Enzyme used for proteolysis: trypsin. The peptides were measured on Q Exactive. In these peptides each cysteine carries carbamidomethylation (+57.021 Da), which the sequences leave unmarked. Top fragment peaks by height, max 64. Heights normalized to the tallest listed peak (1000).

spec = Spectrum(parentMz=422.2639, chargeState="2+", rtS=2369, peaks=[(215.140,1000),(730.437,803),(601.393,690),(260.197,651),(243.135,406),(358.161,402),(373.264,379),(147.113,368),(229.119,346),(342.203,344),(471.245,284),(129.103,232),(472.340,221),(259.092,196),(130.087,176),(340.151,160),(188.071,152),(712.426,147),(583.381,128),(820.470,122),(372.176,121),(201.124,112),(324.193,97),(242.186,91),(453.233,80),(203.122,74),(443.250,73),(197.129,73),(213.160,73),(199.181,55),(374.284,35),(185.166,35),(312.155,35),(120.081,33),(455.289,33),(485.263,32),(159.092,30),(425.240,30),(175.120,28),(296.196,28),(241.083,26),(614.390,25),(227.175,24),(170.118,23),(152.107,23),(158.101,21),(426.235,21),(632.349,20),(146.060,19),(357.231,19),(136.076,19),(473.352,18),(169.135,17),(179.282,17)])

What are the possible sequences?
LEEVILK
Est. probability: 99%

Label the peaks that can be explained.
129.103 y1-H2O, 130.087 y1-NH3, 147.113 y1, 185.166 int. VI-CO, 199.181 int. IL-CO, 201.124 int. EV-CO, 213.160 int. VI, 215.140 a2, 227.175 int. IL, 229.119 int. EV, 241.083 int. EE-H2O, 242.186 y2-H2O, 243.135 b2, 259.092 int. EE, 260.197 y2, 324.193 int. EVI-H2O, 340.151 int. EEV-H2O, 342.203 int. EVI, 358.161 int. EEV, 372.176 b3, 443.250 a4, 453.233 b4-H2O, 455.289 int. EVIL, 471.245 b4, 583.381 y5-H2O, 601.393 y5, 712.426 y6-H2O, 730.437 y6